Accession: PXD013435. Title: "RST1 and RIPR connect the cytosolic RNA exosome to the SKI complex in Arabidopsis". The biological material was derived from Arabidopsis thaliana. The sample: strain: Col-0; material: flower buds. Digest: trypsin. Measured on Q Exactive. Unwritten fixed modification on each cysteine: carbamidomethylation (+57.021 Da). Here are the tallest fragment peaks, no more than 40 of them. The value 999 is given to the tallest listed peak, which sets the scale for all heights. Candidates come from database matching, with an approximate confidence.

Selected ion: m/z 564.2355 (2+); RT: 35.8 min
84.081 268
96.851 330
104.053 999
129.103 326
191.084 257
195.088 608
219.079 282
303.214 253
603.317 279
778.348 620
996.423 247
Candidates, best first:
1. MSMCDAEKR	0.99
Formula: C42H74N14O16S3 | Calculated monoisotopic mass: 1126.4569 Da | Precursor error: -0.4 ppm | Explained intensity: 65% | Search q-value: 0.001 | Order not shown by the fragments: C4-E7, K8-R9
Identified fragments:
imm. K-NH3	84.081
imm. M	104.053
a2	191.084
b2	219.079
y2	303.214
y6	778.348
y8	996.423